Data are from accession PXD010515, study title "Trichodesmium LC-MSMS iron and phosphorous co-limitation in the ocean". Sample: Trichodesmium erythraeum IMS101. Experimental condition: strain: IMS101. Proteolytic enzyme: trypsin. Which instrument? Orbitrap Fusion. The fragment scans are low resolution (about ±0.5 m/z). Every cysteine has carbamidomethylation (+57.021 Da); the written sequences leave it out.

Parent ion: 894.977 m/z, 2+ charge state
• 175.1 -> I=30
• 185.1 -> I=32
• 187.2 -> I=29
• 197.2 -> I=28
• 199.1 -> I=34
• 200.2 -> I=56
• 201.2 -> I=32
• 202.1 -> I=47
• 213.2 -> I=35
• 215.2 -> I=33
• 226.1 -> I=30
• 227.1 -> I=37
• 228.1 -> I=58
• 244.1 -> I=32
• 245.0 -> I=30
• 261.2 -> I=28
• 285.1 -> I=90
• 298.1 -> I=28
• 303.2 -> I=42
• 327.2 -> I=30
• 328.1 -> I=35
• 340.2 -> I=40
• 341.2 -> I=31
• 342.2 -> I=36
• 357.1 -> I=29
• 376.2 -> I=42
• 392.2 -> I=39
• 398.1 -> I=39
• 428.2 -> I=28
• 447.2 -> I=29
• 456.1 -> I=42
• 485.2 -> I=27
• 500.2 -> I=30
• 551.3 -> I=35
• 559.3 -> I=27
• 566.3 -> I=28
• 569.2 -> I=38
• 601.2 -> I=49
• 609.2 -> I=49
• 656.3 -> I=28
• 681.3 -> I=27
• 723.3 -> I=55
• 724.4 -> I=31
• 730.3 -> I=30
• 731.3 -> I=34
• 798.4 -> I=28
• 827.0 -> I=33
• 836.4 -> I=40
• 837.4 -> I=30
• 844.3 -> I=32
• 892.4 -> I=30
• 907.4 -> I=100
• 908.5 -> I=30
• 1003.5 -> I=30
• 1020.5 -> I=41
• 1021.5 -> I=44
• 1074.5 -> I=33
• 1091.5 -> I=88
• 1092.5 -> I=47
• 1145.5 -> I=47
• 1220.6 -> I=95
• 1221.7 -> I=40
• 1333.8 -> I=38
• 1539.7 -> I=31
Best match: LDINLEALALNYAEAR
Estimated confidence: 99%
Other contenders: n/a
Modifications: none
Formula: C79H129N21O26
Theoretical neutral mass: 1787.9418 Da
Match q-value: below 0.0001
Protein: Lipase (Tery_3878, Q10XV8)
Protein positions: 279-294
Protein's organism: Trichodesmium erythraeum
Measured neutral mass: 1787.939 Da
Fragment matches: 175.1 is y1, 609.2 is y5, 723.3 is y6, 836.4 is y7, 907.4 is y8, 1020.5 is y9, 1091.5 is y10, 1220.6 is y11, 1333.8 is y12, 342.2 is b3, 456.1 is b4, 569.2 is b5, 228.1 is y2-H2O, 357.1 is y3-H2O, 551.3 is b5-H2O, 681.3 is b6-NH3, 428.2 is a4 or y4-H2O, 724.4 is y6 iso1, 908.5 is y8 iso1, 1092.5 is y10 iso1, 1221.7 is y11 iso1